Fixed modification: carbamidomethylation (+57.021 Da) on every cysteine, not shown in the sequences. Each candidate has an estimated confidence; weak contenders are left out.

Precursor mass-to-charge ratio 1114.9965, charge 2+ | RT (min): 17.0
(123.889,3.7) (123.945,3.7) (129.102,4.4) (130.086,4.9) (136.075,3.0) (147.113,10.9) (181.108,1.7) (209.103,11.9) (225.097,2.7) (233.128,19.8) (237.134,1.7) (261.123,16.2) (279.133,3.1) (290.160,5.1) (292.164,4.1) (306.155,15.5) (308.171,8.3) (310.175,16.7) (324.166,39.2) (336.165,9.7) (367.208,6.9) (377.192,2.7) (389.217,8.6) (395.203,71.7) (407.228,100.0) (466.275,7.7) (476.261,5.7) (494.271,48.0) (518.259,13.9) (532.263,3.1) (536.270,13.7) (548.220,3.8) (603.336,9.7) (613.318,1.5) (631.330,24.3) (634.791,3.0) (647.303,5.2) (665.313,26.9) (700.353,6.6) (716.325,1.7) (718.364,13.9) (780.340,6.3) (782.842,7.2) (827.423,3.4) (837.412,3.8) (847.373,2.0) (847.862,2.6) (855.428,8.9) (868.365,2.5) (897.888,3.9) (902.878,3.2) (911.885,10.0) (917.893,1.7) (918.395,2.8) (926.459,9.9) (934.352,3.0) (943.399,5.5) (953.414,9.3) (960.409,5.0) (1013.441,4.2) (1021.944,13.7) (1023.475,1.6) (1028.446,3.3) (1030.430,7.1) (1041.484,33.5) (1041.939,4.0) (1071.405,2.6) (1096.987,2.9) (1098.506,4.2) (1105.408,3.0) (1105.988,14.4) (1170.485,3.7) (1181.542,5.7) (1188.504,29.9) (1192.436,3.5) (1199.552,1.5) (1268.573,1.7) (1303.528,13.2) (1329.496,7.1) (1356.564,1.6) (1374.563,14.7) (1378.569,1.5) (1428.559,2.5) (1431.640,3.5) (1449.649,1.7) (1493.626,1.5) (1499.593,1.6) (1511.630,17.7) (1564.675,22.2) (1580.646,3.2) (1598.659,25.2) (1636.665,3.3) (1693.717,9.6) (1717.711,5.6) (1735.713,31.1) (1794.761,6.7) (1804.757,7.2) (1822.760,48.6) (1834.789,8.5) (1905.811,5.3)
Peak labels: y1 = 147.113, y2 = 310.175, y3 = 407.228, y4 = 536.270, y5 = 665.313, y6 = 780.340, y7 = 943.399, y8 = 1030.430, y10 = 1188.504, y11 = 1303.528, y12 = 1374.563, y13 = 1511.630, y14 = 1598.659, y15 = 1735.713, y15 2+ = 868.365, y16 = 1834.789, y16 2+ = 917.893, y17 = 1905.811, y17 2+ = 953.414, y18 2+ = 1021.944, b3 = 324.166, b4 = 395.203, b5 = 494.271, b6 = 631.330, b7 = 718.364, b8 = 855.428, b9 = 926.459, b10 = 1041.484, b11 = 1098.506, b12 = 1199.552, b14 = 1449.649, b15 = 1564.675, b15 2+ = 782.842, b16 = 1693.717, b17 = 1822.760, b17 2+ = 911.885, b18 2+ = 960.409, b19 2+ = 1041.939, y1-H2O = 129.102, y1-NH3 = 130.086, y2-H2O = 292.164, y3-H2O = 389.217, y4-H2O = 518.259, y5-H2O = 647.303, y10-H2O = 1170.485, y12-H2O = 1356.564, y13-H2O = 1493.626, y14-H2O = 1580.646, y15-H2O = 1717.711, b3-H2O = 306.155, b4-H2O = 377.192, b5-H2O = 476.261, b6-H2O = 613.318, b7-H2O = 700.353, b8-H2O = 837.412, b10-H2O = 1023.475, b12-H2O = 1181.542, b13-H2O = 1268.573, b13-H2O 2+ = 634.791, b14-H2O = 1431.640, b14-H2O 2+ = 716.325, b17-H2O = 1804.757, b17-H2O 2+ = 902.878, a4 = 367.208, a5 = 466.275, a6 = 603.336, a8 = 827.423, a17 = 1794.761, prec-H2O 2+ = 1105.988, int HA-CO = 181.108, int HA = 209.103, int HS = 225.097, int PY-CO = 233.128, int VH = 237.134, int PY = 261.123, int VHA = 308.171, imm. Y = 136.075, y16 2+ M+1 = 918.395
Suggested sequence: SVHAVHSHADGTSYDEEPYK [confident]
Mods: none | Molecular formula: C96H137N27O35 | Error: +0.6 ppm | Matched intensity: 92% | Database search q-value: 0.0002

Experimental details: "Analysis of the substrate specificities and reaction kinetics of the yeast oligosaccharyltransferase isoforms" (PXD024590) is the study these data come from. Taxonomy: Saccharomyces cerevisiae. Conditions of this sample: strain: BY4742 derivative; material: purified oligosaccharyltransferase complex; genotype: OST3 complex only (ost6 deletion, OST3 overexpression, OST4-1D4 tag); extract: tryptic peptides, EndoH deglycosylated. The protease used was trypsin. Run on Q Exactive, fragmented with HCD.